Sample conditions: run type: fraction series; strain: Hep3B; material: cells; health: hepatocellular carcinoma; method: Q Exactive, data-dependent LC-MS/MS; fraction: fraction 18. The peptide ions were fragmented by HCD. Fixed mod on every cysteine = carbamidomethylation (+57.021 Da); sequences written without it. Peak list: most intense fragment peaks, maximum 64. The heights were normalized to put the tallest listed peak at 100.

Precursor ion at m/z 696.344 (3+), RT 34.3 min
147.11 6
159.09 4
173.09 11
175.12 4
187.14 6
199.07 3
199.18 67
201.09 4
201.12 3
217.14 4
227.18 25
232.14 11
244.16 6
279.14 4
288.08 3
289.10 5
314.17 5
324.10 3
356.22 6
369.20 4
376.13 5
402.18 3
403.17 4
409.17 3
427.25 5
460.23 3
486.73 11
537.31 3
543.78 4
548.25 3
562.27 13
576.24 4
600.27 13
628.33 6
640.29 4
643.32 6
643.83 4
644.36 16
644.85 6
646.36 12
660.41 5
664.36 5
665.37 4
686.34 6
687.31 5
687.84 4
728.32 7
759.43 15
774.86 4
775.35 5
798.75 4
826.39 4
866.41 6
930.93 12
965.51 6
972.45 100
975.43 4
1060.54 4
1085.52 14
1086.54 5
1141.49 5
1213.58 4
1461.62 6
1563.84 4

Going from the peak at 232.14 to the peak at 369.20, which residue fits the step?
Spacing 137.06 -> histidine (H), residue mass 137.06.

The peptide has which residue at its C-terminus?
The residue is arginine (R).

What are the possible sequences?
  LIEALSSCQLPFQCAHGR [0.99]

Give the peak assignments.
173.09 is int(EA-CO); 175.12 is y1+; 199.18 is a2+; 201.09 is int(EA); 201.12 is int(LS); 227.18 is b2+; 232.14 is y2+; 289.10 is int(CQ); 356.22 is b3+; 369.20 is y3+; 376.13 is int(SCQ); 402.18 is int(CQL); 427.25 is b4+; 486.73 is y8++; 600.27 is y5+; 687.31 is y11++; 728.32 is y6+; 866.41 is y15++; 930.93 is y16++; 972.45 is y8+; 1085.52 is y9+; 1213.58 is y10+

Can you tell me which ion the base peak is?
The ion observed at m/z 972.45 is y8+. It represents the last 8 residues (PFQCAHGR), charge 1+.

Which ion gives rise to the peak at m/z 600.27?
The peak at m/z 600.27 is y5+: the last 5 residues (CAHGR), charge 1+.

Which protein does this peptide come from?
DNA mismatch repair protein Mlh3 (MLH3, Q9UHC1), residues 1380 to 1397.